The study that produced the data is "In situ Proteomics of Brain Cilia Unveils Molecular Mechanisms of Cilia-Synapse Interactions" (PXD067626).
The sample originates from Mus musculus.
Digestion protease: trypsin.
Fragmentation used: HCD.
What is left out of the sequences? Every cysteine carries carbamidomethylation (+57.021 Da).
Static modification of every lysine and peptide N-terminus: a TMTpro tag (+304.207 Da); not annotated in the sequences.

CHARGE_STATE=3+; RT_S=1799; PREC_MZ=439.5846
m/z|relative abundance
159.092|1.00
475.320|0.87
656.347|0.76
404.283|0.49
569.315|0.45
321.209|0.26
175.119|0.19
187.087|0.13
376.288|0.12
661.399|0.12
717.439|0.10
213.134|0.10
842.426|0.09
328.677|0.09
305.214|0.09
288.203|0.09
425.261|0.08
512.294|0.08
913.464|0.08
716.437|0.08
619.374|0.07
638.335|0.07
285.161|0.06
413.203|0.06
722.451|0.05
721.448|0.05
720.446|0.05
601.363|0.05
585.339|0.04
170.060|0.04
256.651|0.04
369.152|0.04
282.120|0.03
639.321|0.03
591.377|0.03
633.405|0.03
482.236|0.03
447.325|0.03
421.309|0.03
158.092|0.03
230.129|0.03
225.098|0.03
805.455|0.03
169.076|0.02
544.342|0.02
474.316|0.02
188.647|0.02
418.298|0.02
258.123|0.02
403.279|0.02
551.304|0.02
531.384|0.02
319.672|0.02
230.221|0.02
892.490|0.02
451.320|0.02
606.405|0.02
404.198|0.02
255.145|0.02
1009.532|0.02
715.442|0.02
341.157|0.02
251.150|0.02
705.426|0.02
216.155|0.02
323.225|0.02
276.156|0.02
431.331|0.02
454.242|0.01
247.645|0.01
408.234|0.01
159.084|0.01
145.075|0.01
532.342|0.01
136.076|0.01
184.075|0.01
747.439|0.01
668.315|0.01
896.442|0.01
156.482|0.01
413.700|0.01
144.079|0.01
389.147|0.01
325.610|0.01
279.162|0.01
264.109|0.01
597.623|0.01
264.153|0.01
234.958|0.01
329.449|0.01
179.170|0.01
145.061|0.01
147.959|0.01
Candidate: VAWSGSHIR
Confidence in the match: confident
Other contenders: none
PTMs: only the fixed ones; Formula: C53[13C]7H94N16[15N]2O15; Monoisotopic mass: 1315.7322 Da; Matched intensity: 77%; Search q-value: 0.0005; Organism: Mus musculus; Order not fixed by the main ion series: none
Peak identities: y1 175.119 | y2 288.203 | y3 425.261 | y3++ 213.134 | y4 512.294 | y4++ 256.651 | y5 569.315 | y5++ 285.161 | y6 656.347 | y6++ 328.677 | y7 842.426 | y8 913.464 | b1 404.283 | b2 475.320 | b3 661.399 | b5 805.455 | b6 892.490 | y1-NH3 158.092 | y3-NH3 408.234 | y4-H2O++ 247.645 | y5-H2O 551.304 | y5-H2O++ 276.156 | y6-H2O 638.335 | y6-NH3 639.321 | y6-H2O++ 319.672 | y7-NH3++ 413.203 | y8-NH3 896.442 | a1 376.288 | a2 447.325 | a3 633.405 | int SG 145.061 | int SH 225.098 | int AW-CO 230.129 | int HI 251.150 | int AW 258.123 | int GSH-H2O 264.109 | int GSH 282.120 | int SGSH 369.152 | Imm-W 159.092 | cleaved tag 305.214